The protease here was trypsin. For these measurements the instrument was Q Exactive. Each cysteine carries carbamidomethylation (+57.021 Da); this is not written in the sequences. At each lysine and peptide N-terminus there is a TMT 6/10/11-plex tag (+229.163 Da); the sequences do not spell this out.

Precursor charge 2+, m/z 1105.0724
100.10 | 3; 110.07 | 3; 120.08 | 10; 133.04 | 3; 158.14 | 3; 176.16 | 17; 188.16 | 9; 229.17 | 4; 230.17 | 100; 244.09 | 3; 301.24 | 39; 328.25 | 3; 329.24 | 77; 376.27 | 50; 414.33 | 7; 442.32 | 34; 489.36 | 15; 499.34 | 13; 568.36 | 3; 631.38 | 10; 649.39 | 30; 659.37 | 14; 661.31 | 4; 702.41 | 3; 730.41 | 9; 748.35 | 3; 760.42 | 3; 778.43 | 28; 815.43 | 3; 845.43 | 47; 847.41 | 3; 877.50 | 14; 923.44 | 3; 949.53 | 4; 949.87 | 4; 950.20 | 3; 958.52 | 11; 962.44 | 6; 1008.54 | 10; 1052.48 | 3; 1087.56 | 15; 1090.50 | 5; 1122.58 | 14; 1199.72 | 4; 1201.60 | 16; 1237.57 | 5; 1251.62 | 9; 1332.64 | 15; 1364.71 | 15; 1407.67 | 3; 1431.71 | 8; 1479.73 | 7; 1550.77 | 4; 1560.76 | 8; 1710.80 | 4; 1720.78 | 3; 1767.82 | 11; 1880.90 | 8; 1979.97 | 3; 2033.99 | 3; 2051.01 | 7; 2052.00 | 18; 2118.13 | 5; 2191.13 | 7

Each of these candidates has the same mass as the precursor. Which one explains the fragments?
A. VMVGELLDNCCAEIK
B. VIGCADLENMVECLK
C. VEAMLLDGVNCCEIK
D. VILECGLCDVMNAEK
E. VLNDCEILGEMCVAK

Candidate B: VIGCADLENMVECLK. Totals of matched b and y ions: 5 for A, 27 for B, 7 for C, 5 for D and 5 for E.

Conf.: near certain
Identified fragments:
230.17: intact tag
329.24: b1
376.27: y1
845.43: b6
301.24: a1
442.32: b2
649.39: y3
778.43: y4
1201.60: b9
1364.71: y9
1087.56: b8
1332.64: b10
489.36: y2
877.50: y5
659.37: b4
1122.58: y7
499.34: b3
1767.82: y13
958.52: b7
1008.54: y6
631.38: y3-H2O
1251.62: y8
730.41: b5
1431.71: b11
1880.90: y14
1560.76: b12
414.33: a2
1479.73: y10
1550.77: y11
1710.80: y12
702.41: a5
133.04: C(cam) immonium
760.42: y4-H2O
1720.78: b13
244.09: int(EN)